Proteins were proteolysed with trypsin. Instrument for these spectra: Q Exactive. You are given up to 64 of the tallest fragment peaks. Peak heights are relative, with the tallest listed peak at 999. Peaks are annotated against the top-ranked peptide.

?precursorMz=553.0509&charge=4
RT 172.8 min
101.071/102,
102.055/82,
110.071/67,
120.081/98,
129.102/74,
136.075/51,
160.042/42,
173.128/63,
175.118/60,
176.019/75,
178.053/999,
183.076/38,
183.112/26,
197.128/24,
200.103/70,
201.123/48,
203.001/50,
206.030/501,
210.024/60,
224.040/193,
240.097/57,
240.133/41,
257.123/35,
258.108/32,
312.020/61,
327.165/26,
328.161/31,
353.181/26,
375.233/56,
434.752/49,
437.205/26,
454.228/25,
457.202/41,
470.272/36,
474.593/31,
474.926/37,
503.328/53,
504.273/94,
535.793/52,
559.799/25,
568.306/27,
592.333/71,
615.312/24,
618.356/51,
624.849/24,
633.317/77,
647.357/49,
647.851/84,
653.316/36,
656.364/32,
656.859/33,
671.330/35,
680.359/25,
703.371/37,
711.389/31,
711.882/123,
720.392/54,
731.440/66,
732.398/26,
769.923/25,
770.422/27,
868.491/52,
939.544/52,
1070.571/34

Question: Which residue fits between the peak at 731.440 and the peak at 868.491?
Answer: The peaks are 137.051 apart, matching histidine (H) with residue mass 137.059.

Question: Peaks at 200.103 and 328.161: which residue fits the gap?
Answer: A difference of 128.058 is observed; it matches glutamine (Q), residue mass 128.059.

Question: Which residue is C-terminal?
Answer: K, lysine.

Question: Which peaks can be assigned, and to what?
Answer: 711.882 (y12-NH3^2+), 101.071 (immonium Q), 647.851 (y11-NH3^2+), 102.055 (immonium E), 129.102 (y1-H2O), 592.333 (y10^2+), 200.103 (b2), 110.071 (immonium H), 731.440 (y6), 720.392 (y12^2+), 503.328 (y4), 535.793 (y9^2+), 868.491 (y7), 939.544 (y8), 618.356 (y5), 647.357 (y11-H2O^2+), 434.752 (y7^2+), 457.202 (b4), 183.076 (b2-NH3), 470.272 (y8^2+), 653.316 (b6-H2O), 671.330 (b6), 1070.571 (y9), 656.364 (y11^2+), 711.389 (y12-H2O^2+), 328.161 (b3), 770.422 (y13^2+ isotope), 769.923 (y13^2+)

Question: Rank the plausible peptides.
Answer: AQQEITVQQLMAHLDSIRK (confidence 99%)

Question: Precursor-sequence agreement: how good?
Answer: Error +2.7 ppm vs. calculated m/z 553.0494.

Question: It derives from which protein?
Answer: Coiled-coil domain-containing protein 90B, mitochondrial (Ccdc90b, Q8C3X2, Mus musculus), residues 106 to 124.

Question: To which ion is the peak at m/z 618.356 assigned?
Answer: At m/z 618.356 the ion is y5, which denotes the last 5 residues (DSIRK), charge 1+.

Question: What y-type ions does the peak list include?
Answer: y4, y5, y6, y7, y8, y9, y10, y11, y12 and y13.